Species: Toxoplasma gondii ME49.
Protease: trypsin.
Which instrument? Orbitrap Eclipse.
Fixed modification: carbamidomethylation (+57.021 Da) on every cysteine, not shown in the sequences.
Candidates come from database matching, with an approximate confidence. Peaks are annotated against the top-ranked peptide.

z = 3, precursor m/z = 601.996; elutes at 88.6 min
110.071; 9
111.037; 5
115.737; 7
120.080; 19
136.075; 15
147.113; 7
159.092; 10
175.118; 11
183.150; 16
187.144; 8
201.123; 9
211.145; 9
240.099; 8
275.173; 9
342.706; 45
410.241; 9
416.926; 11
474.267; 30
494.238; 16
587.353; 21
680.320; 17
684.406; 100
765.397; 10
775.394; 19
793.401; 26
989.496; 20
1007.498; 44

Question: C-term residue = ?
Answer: Lysine (K).

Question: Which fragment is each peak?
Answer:
  147.113 y(1)
  275.173 y(2)
  474.267 y(4)
  587.353 y(5)
  684.406 y(6)
  342.706 y(6)++
  494.238 b(4)
  680.320 b(5)
  793.401 b(6)
  1007.498 b(8)
  775.394 b(6)-H2O
  989.496 b(8)-H2O
  183.150 int IP-CO
  211.145 int IP
  410.241 int PLAQ
  110.071 imm. H
  159.092 imm. W

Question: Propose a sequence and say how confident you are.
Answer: ENLHWLVDIPLAQQK [very strong]

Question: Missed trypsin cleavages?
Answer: Missed cleavages: none.